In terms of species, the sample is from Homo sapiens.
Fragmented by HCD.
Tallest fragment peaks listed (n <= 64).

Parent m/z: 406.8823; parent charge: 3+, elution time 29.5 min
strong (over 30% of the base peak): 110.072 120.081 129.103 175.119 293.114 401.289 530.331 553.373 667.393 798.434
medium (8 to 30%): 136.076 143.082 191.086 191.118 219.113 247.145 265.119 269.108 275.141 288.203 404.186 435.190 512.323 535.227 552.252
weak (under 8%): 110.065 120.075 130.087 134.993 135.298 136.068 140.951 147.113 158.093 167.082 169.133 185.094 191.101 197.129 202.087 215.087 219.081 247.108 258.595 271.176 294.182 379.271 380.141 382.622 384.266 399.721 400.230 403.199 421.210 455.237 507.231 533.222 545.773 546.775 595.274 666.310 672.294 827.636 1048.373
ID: KYEMHELLR
Confidence: almost certain
Modifications: none
Formula: C54H87N15O15S
Monoisotopic mass: 1217.6227 Da
Backbone bonds with an ion: 7 of 8
Protein match: Protein Z-dependent protease inhibitor (SERPINA10, Q9UK55)
Organism: Homo sapiens
Neutral mass: 1217.625 Da
Order taken from the database: Y2-E3
Peak assignments: 110.072 immonium H, 136.076 immonium Y, 158.093 y1-NH3, 175.119 y1, 265.119 int. YE-CO, 269.108 int. MH, 271.176 y2-NH3, 275.141 b2-NH3, 288.203 y2, 293.114 int. YE, 384.266 y3-NH3, 399.721 y6^2, 401.289 y3, 403.199 b3-H2O, 404.186 b3-NH3, 421.210 b3, 455.237 y7-H2O^2, 512.323 y4-H2O, 530.331 y4, 535.227 b4-NH3, 545.773 y8^2, 552.252 b4, 667.393 y5, 798.434 y6